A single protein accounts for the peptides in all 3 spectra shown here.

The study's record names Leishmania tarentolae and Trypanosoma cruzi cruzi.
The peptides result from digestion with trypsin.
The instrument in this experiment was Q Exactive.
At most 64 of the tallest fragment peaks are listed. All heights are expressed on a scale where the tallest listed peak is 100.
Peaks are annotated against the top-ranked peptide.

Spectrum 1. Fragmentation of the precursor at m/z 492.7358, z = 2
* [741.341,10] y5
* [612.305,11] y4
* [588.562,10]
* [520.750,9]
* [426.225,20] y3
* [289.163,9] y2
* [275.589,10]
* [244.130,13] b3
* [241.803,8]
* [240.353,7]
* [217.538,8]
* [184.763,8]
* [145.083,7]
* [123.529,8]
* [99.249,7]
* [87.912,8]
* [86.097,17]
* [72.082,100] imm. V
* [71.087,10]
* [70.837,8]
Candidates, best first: {"SGVEWHNR": "99%"}

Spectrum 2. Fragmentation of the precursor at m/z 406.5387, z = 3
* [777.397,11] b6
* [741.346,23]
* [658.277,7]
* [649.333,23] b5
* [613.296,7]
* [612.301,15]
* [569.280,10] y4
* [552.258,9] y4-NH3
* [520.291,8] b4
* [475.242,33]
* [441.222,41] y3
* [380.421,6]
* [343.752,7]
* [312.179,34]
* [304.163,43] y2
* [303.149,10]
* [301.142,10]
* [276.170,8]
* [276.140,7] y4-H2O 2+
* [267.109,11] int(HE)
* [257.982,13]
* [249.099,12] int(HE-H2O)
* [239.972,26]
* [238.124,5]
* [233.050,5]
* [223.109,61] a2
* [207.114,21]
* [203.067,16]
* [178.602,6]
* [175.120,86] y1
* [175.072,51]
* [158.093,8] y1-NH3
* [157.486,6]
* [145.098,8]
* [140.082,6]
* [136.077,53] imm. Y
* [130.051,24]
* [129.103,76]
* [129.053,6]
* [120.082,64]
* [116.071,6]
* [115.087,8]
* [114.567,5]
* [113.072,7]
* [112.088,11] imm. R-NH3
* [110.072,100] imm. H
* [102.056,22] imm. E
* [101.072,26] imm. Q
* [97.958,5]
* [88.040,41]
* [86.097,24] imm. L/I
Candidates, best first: {"SYRIEQHER": "99%"}

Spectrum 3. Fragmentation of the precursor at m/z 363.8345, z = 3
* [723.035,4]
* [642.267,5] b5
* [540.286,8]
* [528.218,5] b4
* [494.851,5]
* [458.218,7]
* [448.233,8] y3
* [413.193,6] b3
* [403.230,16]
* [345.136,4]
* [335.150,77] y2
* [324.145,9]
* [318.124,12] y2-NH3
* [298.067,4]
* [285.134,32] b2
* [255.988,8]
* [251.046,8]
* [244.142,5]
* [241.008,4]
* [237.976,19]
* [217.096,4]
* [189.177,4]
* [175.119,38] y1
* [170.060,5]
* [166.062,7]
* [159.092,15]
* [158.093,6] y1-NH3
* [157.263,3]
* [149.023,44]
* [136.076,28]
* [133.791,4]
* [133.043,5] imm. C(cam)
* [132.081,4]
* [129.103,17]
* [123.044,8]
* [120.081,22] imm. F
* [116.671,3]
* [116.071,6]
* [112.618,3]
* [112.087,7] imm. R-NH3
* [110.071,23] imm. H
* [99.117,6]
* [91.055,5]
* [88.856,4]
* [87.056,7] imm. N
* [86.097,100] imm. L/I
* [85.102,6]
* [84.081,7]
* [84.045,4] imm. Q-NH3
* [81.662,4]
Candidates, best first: {"FHQDNIC[+57.0215]R": "99%"}

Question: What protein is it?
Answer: Uncharacterized protein (LtaPh_3224700, A0A640KQ02, Leishmania tarentolae).

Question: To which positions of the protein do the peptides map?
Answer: SGVEWHNR (60-67), FHQDNICR (89-96), SYRIEQHER (212-220).

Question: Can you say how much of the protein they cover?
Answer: The protein has 284 residues and they cover 25 of them (9%).